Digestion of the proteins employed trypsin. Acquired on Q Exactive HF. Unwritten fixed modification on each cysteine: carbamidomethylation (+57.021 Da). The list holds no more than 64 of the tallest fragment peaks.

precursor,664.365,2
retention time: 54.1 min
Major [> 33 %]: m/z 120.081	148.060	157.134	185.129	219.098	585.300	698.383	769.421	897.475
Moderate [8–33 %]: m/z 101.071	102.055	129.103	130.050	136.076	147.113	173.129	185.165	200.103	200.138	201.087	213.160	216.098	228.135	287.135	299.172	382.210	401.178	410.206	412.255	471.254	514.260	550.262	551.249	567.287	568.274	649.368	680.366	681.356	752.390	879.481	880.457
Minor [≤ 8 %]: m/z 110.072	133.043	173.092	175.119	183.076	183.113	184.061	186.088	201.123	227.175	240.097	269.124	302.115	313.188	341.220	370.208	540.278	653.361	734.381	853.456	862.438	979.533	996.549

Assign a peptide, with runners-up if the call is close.
LASQANIAQVLAE
Probability correct: 0.99

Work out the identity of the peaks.
imm Q at 101.071, imm E at 102.055, y(1)-18 at 130.050, y(1) at 148.060, a(2) at 157.134, b(2) at 185.129, internal VL-28 at 185.165, internal AN at 186.088, internal QA at 200.103, internal NI-28 at 200.138, y(2)-18 at 201.087, internal VL at 213.160, internal SQ at 216.098, y(2) at 219.098, internal NI at 228.135, internal ASQ-18 at 269.124, internal ASQ at 287.135, internal ANI at 299.172, internal IAQ at 313.188, internal QVL at 341.220, internal ANIA at 370.208, b(4)-18 at 382.210, internal SQAN at 401.178, internal IAQV at 412.255, b(5) at 471.254, b(6)-18 at 567.287, b(6)-17 at 568.274, b(6) at 585.300, b(7)-17 at 681.356, b(7) at 698.383, b(8)-17 at 752.390, b(8) at 769.421, b(9)-17 at 880.457, b(9) at 897.475, b(10) at 996.549

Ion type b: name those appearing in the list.
b2, b5, b6, b7, b8, b9 and b10.

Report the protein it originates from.
AP-1 complex subunit beta-1 (Ap1b1, O35643), residues 345 to 357 (other genes whose proteins hold it: 1).

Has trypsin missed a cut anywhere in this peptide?
Count: 0.

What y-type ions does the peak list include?
y1 and y2.